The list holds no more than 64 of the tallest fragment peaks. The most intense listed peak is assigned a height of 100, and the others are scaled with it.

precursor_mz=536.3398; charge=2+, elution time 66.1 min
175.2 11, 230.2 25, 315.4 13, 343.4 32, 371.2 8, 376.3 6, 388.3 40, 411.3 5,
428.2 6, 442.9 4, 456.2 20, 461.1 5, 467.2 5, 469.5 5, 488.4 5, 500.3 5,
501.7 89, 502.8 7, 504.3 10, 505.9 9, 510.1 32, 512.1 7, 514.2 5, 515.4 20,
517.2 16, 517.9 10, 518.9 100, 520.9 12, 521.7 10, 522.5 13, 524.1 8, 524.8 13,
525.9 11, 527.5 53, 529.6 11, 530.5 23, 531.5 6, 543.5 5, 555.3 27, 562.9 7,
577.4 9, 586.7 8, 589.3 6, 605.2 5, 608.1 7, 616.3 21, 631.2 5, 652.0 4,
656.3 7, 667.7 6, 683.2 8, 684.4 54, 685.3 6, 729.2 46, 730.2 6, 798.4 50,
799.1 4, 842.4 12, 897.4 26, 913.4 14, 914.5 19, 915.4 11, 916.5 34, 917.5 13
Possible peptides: {"(tmt)-LLVENVR": "very strong, 99%"}
Modified residues: a TMT 6/10/11-plex tag on the N-terminus
Monoisotopic mass: 1070.6651 Da
Error: -0.0 ppm
Intensity explained: 35%
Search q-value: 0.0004
Observed mass: 1070.665 Da
Fragment matches:
684.4,b4
527.5,precursor-H2O++
798.4,b5
729.2,y6
388.3,y3
555.3,b3
897.4,b6
616.3,y5
456.2,b2
517.2,y4
371.2,y3-NH3
730.2,y6 13C
685.3,b4 13C
428.2,a2

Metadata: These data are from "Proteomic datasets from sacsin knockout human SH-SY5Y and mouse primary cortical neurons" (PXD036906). Material from Mus musculus was analysed. Digestion of the proteins employed trypsin. The experiment used CID for fragmentation. Fragment tolerance: 0.5 m/z.